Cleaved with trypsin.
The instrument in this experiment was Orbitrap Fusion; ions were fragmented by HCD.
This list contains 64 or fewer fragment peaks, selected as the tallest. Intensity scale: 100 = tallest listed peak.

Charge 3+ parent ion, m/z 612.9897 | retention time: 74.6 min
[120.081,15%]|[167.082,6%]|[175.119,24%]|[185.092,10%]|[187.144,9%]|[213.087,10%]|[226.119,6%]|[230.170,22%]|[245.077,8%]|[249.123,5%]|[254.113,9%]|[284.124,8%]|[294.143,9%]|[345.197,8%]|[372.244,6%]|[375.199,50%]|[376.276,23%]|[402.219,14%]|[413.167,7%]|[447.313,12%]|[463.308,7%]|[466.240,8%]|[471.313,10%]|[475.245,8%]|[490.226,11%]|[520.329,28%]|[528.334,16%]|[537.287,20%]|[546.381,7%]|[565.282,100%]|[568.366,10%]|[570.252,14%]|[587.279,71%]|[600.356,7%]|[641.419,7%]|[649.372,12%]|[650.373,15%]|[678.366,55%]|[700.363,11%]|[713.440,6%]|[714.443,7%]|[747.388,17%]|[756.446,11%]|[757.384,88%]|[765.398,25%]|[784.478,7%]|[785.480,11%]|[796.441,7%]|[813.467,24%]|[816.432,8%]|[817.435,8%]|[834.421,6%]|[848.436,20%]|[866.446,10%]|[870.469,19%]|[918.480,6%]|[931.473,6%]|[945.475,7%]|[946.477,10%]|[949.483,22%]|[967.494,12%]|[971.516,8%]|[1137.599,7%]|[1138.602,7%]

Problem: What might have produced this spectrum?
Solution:
#1 (tmt)-DGYISTTIGLPDAER, near certain

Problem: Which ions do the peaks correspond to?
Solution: 175.119: y1 | 375.199: y3 | 490.226: y4 | 587.279: y5 | 294.143: y5^2+ | 700.363: y6 | 757.384: y7 | 870.469: y8 | 971.516: y9 | 345.197: b1 | 402.219: b2 | 565.282: b3 | 678.366: b4 | 765.398: b5 | 866.446: b6 | 967.494: b7 | 1137.599: b9 | 570.252: y5-NH3 | 747.388: b5-H2O | 848.436: b6-H2O | 949.483: b7-H2O | 537.287: a3 | 650.373: a4 | 185.092: int PD-CO | 213.087: int PD | 284.124: int PDA | 413.167: int PDAE | 230.170: intact tag | 1138.602: b9 isotope

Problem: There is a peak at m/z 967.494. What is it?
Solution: The ion at m/z 967.494 is b7, corresponding to the first 7 residues (DGYISTT), charge 1+.

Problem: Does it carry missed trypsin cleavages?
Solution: Zero missed sites.